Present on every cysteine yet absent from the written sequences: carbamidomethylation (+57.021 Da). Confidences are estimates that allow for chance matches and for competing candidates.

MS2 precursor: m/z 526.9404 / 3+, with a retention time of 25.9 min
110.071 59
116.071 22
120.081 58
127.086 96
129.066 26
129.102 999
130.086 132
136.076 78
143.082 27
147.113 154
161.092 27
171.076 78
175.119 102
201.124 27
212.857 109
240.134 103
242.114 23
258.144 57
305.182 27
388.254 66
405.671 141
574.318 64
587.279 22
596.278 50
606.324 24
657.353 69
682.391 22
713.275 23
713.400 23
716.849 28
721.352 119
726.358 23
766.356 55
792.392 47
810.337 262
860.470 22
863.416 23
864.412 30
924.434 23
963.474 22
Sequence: KTEKEELM[+15.9949]ADLQK (good)
Intensity explained: 53%
Organism: Dreissena polymorpha
Measured neutral mass: 1577.799 Da
Stretches of unproven order: K1-E5, E6-L7, A9-D10, L11-Q12
Assigned peaks: 129.102 is y1-H2O, 130.086 is y1-NH3, 147.113 is y1, 258.144 is y2-NH3, 388.254 is y3, 574.318 is y5, 587.279 is b10-H2O 2+, 596.278 is b10 2+, 657.353 is y6-CH4SO, 716.849 is b12 2+, 721.352 is y6, 963.474 is y8

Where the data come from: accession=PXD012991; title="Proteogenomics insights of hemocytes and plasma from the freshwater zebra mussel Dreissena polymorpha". Species: Dreissena polymorpha. enzyme=trypsin. The data come from Q Exactive.